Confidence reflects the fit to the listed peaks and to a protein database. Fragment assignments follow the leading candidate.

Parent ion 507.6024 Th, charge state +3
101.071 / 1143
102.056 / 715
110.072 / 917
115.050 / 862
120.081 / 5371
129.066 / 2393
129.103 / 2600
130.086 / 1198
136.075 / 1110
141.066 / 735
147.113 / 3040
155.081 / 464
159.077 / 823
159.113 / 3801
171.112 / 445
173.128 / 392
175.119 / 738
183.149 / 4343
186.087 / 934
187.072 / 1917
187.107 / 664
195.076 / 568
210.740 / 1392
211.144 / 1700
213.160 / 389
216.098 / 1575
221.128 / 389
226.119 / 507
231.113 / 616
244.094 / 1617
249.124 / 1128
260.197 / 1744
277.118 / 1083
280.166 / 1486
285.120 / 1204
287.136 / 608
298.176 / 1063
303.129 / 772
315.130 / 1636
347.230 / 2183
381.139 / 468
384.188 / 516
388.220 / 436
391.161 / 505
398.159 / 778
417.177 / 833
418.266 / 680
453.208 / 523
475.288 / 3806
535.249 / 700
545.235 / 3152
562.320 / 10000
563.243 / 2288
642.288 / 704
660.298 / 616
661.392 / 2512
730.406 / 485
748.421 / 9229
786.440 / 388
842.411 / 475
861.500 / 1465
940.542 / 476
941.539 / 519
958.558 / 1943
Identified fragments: y1+ (147.11); y2+ (260.20); y3+ (347.23); y4+ (418.27); y5+ (475.29); y6+ (562.32); y7+ (661.39); y8+ (748.42); y9+ (861.50); y10+ (958.56); b2+ (129.07); b3+ (186.09); b4+ (315.13); b6+ (563.24); b7+ (660.30); y1-H2O+ (129.10); y1-NH3+ (130.09); y8-H2O+ (730.41); y10-H2O+ (940.54); y10-NH3+ (941.54); b6-H2O+ (545.24); b7-H2O+ (642.29); b9-H2O+ (842.41); a2+ (101.07); a4+ (287.14); a6+ (535.25); internal GG (115.05); internal AS-H2O (141.07); internal AS (159.08); internal SV-CO (159.11); internal PL-CO (183.15); internal GE (187.07); internal SV (187.11); internal PL (211.14); internal SGA (216.10); internal FT-CO (221.13); internal FT-H2O (231.11); internal GGE (244.09); internal FT (249.12); internal EF (277.12); internal PLS-H2O (280.17); internal PLS (298.18); internal SGAS (303.13); internal GGEF (391.16); imm. E (102.06); imm. F (120.08)
Interpretation: AGGEFTPLSVSGASLK, firm, 99%
Mods: none
Chemical formula: C67H109N17O23
Theoretical neutral mass: 1519.7882 Da
Share of listed intensity explained: 88%
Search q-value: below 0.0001
Protein: 3-phosphoshikimate 1-carboxyvinyltransferase (aroA, P20691)
Protein's organism: Bacillus subtilis
Observed mass: 1519.785 Da

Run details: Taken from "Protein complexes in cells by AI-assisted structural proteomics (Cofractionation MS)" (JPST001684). Sampled organism(s): Bacillus subtilis subsp. subtilis str. 168. Recorded for this sample: strain: 168. For digestion, trypsin was used. Acquisition was done on Q Exactive.